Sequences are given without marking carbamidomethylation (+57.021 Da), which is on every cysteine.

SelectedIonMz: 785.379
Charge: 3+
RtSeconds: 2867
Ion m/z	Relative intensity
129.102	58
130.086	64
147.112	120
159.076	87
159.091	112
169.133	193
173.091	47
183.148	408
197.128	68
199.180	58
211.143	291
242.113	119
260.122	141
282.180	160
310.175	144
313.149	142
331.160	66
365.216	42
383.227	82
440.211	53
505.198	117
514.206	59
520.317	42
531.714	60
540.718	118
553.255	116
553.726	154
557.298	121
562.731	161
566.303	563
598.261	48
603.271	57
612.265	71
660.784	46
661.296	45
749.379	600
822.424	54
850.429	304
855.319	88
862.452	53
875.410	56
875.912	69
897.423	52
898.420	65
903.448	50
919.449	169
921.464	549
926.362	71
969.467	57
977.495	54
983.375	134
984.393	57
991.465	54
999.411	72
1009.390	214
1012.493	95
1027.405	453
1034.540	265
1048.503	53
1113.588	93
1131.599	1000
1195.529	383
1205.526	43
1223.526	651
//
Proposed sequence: TGTAWGSGDATPVPLATPVNEYK, carrying a sodium ion in place of a proton (+21.982 Da) at an undetermined site
How sure: 90%
Protein match: Guanyl-specific ribonuclease pgl-3 (pgl-3, G5EBV6)
Location: 580-602
Fragment ions: 147.112 y1 +K, 310.175 y2 +Y, 553.255 y4 +NE, 749.379 y6 +PV, 850.429 y7 +T, 921.464 y8 +A, 1034.540 y9 +L, 1131.599 y10 +P, 566.303 y10^2, 919.449 y18^2, 1012.493 y19^2 +W, 159.076 b2 +TG, 260.122 b3 +T, 331.160 b4 +A, 661.296 b7 +WGS, 855.319 b9 +GD(na), 926.362 b10 +A, 1027.405 b11 +T, 1223.526 b13 +PV, 129.102 y1-H2O, 130.086 y1-NH3, 903.448 y8-H2O, 1113.588 y10-H2O, 557.298 y10-H2O^2, 242.113 b3-H2O, 313.149 b4-H2O, 1009.390 b11-H2O, 1205.526 b13-H2O, 999.411 a11, 1195.529 a13, 169.133 internal PV-CO, 173.091 internal TA, 183.148 internal PL-CO, 197.128 internal PV, 211.143 internal PL, 282.180 internal PLA, 383.227 internal PLAT, 440.211 internal PVNE, 603.271 internal PVNEY, 159.091 imm(W)

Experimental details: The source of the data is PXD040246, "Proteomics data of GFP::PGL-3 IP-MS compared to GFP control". Sampled organism(s): Caenorhabditis elegans. The protease used was trypsin. Instrument: Orbitrap Exploris 480; fragmentation: HCD.